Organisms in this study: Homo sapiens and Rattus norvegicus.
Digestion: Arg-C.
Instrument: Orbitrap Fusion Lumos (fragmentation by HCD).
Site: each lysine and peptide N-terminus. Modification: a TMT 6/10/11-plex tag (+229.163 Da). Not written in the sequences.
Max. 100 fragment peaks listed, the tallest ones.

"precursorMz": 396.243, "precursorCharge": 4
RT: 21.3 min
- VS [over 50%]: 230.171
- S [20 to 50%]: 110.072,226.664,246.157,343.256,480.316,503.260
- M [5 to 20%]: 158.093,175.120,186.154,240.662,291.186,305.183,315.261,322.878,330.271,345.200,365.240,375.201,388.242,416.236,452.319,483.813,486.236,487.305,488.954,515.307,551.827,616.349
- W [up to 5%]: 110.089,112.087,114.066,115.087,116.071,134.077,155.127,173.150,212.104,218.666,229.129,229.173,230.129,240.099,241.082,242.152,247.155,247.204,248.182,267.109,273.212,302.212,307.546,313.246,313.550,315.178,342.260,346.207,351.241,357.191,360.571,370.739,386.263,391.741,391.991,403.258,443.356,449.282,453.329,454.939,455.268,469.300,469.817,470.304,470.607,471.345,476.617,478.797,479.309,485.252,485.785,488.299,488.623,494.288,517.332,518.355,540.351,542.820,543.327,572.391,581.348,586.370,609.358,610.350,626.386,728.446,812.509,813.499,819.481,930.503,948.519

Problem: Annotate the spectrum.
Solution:
y1 +R: 175.120
y2 +A: 246.157
y3 +E: 375.201
y4 +Q: 503.260
y5 +I: 616.349
y6++ +K: 487.305
y7++ +E: 551.827
b1 +L: 343.256
b2 +H: 480.316
b2++: 240.662
b3 +E: 609.358
b3++: 305.183
b4++ +K: 483.813
b4+++: 322.878
b5++ +I: 540.351
b5+++: 360.571
b6+++ +Q: 403.258
y1-NH3: 158.093
y2-NH3: 229.129
y3-H2O: 357.191
y4-H2O: 485.252
y4-NH3: 486.236
y6-NH3++: 478.797
y7-H2O++: 542.820
a1: 315.261
a2: 452.319
prec-H2O++++: 391.741
prec-NH3++++: 391.991
int. IQ: 242.152
int. HE: 267.109
imm H: 110.072
imm R-NH3: 112.087
whole tag: 230.171
y7-H2O++ M+1: 543.327

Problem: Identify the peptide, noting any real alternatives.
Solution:
1. LHEKIQEAR (confidence 99%)

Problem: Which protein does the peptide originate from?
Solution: Surfeit locus protein 6 (SURF6, O75683, Homo sapiens), residues 121 to 129.